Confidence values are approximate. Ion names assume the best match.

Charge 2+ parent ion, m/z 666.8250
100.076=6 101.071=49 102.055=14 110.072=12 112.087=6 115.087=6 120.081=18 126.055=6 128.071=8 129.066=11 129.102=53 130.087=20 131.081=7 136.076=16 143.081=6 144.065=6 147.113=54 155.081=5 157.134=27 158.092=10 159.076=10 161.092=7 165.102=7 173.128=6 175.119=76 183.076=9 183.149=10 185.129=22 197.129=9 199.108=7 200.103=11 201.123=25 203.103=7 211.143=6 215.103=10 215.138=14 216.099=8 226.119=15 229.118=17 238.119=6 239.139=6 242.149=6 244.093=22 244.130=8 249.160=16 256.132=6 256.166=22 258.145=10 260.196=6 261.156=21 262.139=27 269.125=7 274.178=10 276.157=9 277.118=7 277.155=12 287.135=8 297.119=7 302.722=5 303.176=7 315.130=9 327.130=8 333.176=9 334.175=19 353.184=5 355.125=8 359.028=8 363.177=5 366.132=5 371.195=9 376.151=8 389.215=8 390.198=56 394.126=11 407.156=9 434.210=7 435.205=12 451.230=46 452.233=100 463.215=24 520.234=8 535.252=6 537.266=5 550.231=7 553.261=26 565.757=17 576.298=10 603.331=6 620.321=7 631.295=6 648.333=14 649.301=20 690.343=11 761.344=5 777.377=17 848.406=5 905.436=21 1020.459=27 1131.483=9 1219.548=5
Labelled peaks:
ion	m/z
y1 +K	147.11
y2 +N	261.16
y4 +SD	463.22
y5 +L	576.30
y6 +N	690.34
y7 +S	777.38
y8 +A	848.41
y9 +G	905.44
y10 +D	1020.46
y12 +AQ	1219.55
b2 +IA	185.13
y1-H2O	129.10
y1-NH3	130.09
y2-NH3	244.13
y11-NH3	1131.48
y11-H2O++	565.76
a2	157.13
internal-GAS	216.10
internal-DGA	244.09
internal-AQD	315.13
imm Q	101.07
What it could be:
* IAQDGASNLSDNK: 99%
PTMs: none
Formula: C53H89N17O23
Explained intensity: 30%
Cleavages seen: 11 of 12
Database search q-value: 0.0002
From protein: Probable phospholipase D F09G2.8 (F09G2.8, O17405)
Species: Caenorhabditis elegans
Neutral mass: 1331.635 Da

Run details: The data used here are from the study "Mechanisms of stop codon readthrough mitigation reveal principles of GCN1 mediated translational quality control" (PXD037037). Species listed for the study: Caenorhabditis elegans and Homo sapiens. Protease for the digest: trypsin. The instrument in this experiment was Q Exactive HF; ions were fragmented by HCD.